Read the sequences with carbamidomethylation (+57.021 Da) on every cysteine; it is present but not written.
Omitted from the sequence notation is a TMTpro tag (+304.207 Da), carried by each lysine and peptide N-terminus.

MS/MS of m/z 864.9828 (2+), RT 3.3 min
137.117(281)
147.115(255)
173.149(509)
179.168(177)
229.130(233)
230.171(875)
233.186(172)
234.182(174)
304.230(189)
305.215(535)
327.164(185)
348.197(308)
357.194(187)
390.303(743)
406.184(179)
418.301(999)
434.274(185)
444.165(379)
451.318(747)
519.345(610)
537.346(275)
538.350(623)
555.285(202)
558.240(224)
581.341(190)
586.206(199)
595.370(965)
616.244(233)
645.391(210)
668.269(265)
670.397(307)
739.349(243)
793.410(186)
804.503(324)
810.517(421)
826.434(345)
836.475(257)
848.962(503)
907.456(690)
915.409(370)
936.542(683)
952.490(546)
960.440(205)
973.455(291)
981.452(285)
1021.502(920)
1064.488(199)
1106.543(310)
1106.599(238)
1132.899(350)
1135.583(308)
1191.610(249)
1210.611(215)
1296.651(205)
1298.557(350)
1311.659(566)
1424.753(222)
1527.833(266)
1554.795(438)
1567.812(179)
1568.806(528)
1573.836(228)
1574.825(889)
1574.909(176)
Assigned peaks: 451.32 y1 +K | 538.35 y2 +S | 595.37 y3 +G | 936.54 y6 +NNI | 1210.61 y9 +CGG | 1311.66 y10 +T | 418.30 b1 +I | 519.35 b2 +T | 793.41 b5 +CGG | 907.46 b6 +N | 1021.50 b7 +N | 1191.61 b9 +IG | 390.30 a1 | 305.22 whole tag
Putative peptide: ITCGGNNIGSK (99%)
Modified residues: only the fixed ones
Formula: C60[13C]14H127N17[15N]4O23S
Precursor mass error: +1.4 ppm
Share of listed intensity explained: 37%
Measured neutral mass: 1727.951 Da

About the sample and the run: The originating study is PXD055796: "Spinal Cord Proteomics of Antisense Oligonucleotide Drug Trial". Material from Homo sapiens was analysed. Experimental condition: run type: fraction series; material: spinal cord tissue; extract: high-pH reversed-phase peptide fraction; fraction: 06. Digestion: trypsin. Run on Orbitrap Astral, fragmented with HCD.